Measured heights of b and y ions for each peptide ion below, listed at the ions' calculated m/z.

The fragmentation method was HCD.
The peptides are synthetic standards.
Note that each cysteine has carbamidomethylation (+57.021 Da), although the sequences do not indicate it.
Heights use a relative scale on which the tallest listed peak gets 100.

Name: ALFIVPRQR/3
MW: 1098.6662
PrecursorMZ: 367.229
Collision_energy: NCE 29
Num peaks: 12
175.119 6 y1
185.128 8 b2
278.669 12 y4++
303.178 2 y2
328.204 14 y5++
384.746 27 y6++
458.280 100 y7++
459.279 6 y3
514.822 9 y8++
556.331 14 y4
655.400 5 y5
768.484 1 y6

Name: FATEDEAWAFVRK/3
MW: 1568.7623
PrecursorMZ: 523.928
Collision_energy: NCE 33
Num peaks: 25
147.113 6 y1
219.113 61 b2
275.179 8 y4++
303.214 19 y2
310.698 10 y5++
320.160 5 b3
402.282 24 y3
403.737 12 y6++
439.256 8 y7++
449.203 1 b4
503.777 10 y8++
549.351 64 y4
561.291 25 y9++
564.230 3 b5
620.388 100 y5
625.812 20 y10++
676.336 67 y11++
693.273 2 b6
711.854 31 y12++
764.310 2 b7
806.467 53 y6
877.504 26 y7
1006.547 10 y8
1121.574 21 y9
1250.616 4 y10

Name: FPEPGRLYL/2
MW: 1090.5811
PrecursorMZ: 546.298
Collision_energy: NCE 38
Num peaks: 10
132.102 2 y1
245.128 9 b2
295.165 2 y2
359.716 10 y6++
374.171 3 b3
472.764 1 y8++
621.372 5 y5
718.425 100 y6
847.467 17 y7
944.520 9 y8

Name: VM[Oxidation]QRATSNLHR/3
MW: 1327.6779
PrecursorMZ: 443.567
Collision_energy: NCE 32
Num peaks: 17
175.119 48 y1
213.135 4 y3++
247.111 5 b2
266.139 9 b4++
301.658 4 b5++
312.178 27 y2
313.672 5 y5++
425.262 15 y3
477.765 9 y8++
539.305 18 y4
541.794 100 y9++
615.312 98 y10++
626.337 24 y5
703.356 6 b6
727.385 8 y6
798.422 9 y7
904.431 7 b8

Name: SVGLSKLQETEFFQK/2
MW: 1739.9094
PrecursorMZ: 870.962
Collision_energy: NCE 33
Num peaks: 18
147.113 43 y1
187.108 43 b2
244.129 100 b3
275.171 29 y2
422.240 43 y3
569.308 33 y4
685.424 33 b7
749.401 19 y12++
777.912 29 y13++
799.398 33 y6
813.483 14 b8
827.446 19 y14++
928.441 19 y7
1056.500 33 y8
1169.584 67 y9
1172.616 14 b11
1297.679 24 y10
1384.711 43 y11

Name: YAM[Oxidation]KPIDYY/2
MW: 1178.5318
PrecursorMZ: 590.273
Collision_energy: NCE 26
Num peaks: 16
182.081 100 y1
235.108 25 b2
345.145 31 y2
382.143 12 b3
418.205 13 b7++
460.171 5 y3
499.736 30 b8++
508.742 9 y8++
510.238 4 b4
670.308 14 y5
720.375 18 b6
798.403 19 y6
835.402 54 b7
945.439 33 y7
998.465 59 b8
1016.476 25 y8

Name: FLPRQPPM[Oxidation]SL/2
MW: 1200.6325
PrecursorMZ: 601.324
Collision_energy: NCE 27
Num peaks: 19
132.102 3 y1
219.134 14 y2
261.160 23 b2
370.216 2 b6++
418.742 3 b7++
463.222 6 y4
471.247 100 y8++
492.260 6 b8++
514.314 6 b4
527.789 6 y9++
535.776 4 b9++
560.275 20 y5
642.372 21 b5
688.333 2 y6
739.425 5 b6
844.435 4 y7
941.487 99 y8
983.513 12 b8
1070.545 3 b9

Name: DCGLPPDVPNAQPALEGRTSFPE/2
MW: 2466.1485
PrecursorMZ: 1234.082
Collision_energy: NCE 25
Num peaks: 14
245.113 3 y2
333.086 7 b3
446.170 4 b4
543.223 2 b5
793.384 3 y7
854.371 13 b8
922.427 3 y8
1011.500 100 y19++
1068.042 1 y20++
1096.553 2 y21++
1112.029 6 b21++
1136.504 1 b11
1203.600 8 y11
1264.563 3 b12

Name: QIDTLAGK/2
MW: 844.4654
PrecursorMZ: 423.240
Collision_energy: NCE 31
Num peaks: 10
147.113 30 y1
204.134 89 y2
242.150 4 b2
275.171 96 y3
388.255 41 y4
458.225 4 b4
489.303 37 y5
604.330 100 y6
699.367 6 b7
717.414 10 y7

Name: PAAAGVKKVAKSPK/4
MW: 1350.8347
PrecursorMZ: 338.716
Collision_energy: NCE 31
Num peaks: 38
122.586 2 y2++
147.113 37 y1
166.102 4 y3++
169.097 40 b2
230.150 2 y4++
240.134 33 b3
244.166 100 y2
265.668 4 y5++
311.171 14 b4
315.203 6 y6++
328.890 2 y9+++
331.198 64 y3
341.222 9 b11+++
347.897 9 y10+++
362.229 7 b8++
368.193 35 b5
371.577 23 y11+++
379.250 9 y7++
395.256 18 y12+++
402.584 3 b13+++
411.763 2 b9++
418.935 11 y13+++
443.298 26 y8++
447.282 2 b10++
459.293 12 y4
467.261 5 b6
492.832 7 y9++
511.329 6 b11++
521.343 37 y10++
530.330 27 y5
554.846 4 b12++
556.861 64 y11++
592.380 26 y12++
595.356 1 b7
629.398 24 y6
723.451 1 b8
757.493 18 y7
885.588 5 y8